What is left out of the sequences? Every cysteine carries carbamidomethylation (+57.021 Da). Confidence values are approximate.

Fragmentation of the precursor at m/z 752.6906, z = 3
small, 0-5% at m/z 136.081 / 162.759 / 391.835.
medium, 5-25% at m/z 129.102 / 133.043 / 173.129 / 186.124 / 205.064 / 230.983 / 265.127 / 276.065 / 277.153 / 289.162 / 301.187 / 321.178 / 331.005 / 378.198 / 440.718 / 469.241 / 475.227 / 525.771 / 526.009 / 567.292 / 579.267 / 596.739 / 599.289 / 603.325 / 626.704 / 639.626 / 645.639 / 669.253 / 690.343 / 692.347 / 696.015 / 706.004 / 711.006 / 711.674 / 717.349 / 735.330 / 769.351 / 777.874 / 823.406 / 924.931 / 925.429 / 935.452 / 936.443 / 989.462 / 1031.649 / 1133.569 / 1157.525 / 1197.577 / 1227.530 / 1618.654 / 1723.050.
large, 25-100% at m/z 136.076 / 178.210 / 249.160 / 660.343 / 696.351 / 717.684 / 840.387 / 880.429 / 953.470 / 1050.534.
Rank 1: unassigned
Neutral mass: 2255.050 Da

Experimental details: Sampled organism(s): Borreliella burgdorferi. Conditions of this sample: run type: fraction series; strain: B31-5A4; extract: total proteome, high pH reversed-phase fractionation; fraction: fraction 7.